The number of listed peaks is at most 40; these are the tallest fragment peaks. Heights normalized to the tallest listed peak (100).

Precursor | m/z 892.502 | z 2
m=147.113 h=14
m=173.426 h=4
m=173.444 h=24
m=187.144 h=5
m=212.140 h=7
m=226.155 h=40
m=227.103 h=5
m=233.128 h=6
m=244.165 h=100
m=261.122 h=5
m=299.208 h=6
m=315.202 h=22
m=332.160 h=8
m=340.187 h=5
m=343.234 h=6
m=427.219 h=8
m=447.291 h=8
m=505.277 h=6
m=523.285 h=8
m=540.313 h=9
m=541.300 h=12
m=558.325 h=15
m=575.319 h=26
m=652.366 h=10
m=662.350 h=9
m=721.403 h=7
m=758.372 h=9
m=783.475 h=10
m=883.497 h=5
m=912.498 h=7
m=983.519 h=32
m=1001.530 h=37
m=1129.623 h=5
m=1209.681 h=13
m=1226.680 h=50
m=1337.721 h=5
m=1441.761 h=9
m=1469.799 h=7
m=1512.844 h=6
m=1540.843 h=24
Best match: KTISQPKPELSPYAPK
Posterior probability: 99%
PTMs: none | Molecular formula: C82H134N20O24 | Intensity explained: 85% | Cleavages seen: 9 of 15 | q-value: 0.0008 | Protein match: Polyribonucleotide nucleotidyltransferase (pnp, Q18BI4) | Protein's organism: Clostridioides difficile | Observed mass: 1782.989 Da | Residues whose order the peaks leave open: K1-I3, S4-Q5, P8-L10, P12-Y13
Assigned peaks: {"y1+": 147.113, "b2-H2O+": 212.140, "y2-H2O+": 226.155, "int(PE)": 227.103, "int(PY-CO)": 233.128, "y2+": 244.165, "int(PY)": 261.122, "y3+": 315.202, "int(PYA)": 332.160, "int(PEL)": 340.187, "b3+": 343.234, "int(PELS)": 427.219, "b5-H2O+": 540.313, "b5-NH3+": 541.300, "b5+": 558.325, "y5+": 575.319, "int(PKPELS)": 652.366, "y6+": 662.350, "b7+": 783.475, "precursor-H2O++": 883.497, "y9-H2O+": 983.519, "y9+": 1001.530, "y10+": 1129.623, "b11+": 1209.681, "y11+": 1226.680, "y13+": 1441.761, "b13+": 1469.799, "a14+": 1512.844, "b14+": 1540.843}

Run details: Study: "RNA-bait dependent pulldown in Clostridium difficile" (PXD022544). Source organism: Clostridioides difficile 630. Recorded for this sample: strain: 630; material: cell lysate; extract: RNA-bait pull-down eluate (streptavidin beads). Digestion of the proteins employed trypsin. Precursors were fragmented using HCD; instrument: Orbitrap Fusion.